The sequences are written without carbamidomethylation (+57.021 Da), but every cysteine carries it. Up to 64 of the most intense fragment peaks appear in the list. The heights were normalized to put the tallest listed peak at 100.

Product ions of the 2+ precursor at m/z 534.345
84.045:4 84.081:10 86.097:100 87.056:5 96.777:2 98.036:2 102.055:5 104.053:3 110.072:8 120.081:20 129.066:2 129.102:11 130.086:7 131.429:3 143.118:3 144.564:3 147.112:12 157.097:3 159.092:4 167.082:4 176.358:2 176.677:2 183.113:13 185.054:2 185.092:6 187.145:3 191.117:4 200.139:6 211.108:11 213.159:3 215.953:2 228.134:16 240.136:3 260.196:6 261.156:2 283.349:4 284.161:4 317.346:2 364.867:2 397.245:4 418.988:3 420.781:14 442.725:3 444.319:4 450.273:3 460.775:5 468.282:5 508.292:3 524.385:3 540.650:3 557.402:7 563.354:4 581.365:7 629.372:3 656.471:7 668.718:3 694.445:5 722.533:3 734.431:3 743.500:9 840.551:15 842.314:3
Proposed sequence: INPSVLALLK, 0.99
Explained intensity: 65%
Backbone bonds with an ion: 7 of 9
Species: Dicentrarchus labrax
Precursor neutral mass: 1066.675 Da
Fragment annotation:
m/z 147.112: y1
m/z 260.196: y2
m/z 444.319: y4
m/z 557.402: y5
m/z 656.471: y6
m/z 743.500: y7
m/z 840.551: y8
m/z 420.781: y8 2+
m/z 228.134: b2
m/z 129.102: y1-H2O
m/z 130.086: y1-NH3
m/z 211.108: b2-NH3
m/z 200.139: a2
m/z 157.097: PS-CO internal
m/z 167.082: PS-H2O internal
m/z 185.092: PS internal
m/z 213.159: VL internal
m/z 284.161: PSV internal
m/z 397.245: PSVL internal
m/z 468.282: PSVLA internal
m/z 581.365: PSVLAL internal
m/z 84.081: immonium K-NH3
m/z 86.097: immonium L/I
m/z 87.056: immonium N

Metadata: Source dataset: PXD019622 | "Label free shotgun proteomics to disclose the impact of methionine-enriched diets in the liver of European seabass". Biological source: Dicentrarchus labrax. Sample details: material: liver; time: 85 days of feeding. The proteins were cleaved with trypsin. Tandem mass spectra were obtained on Q Exactive.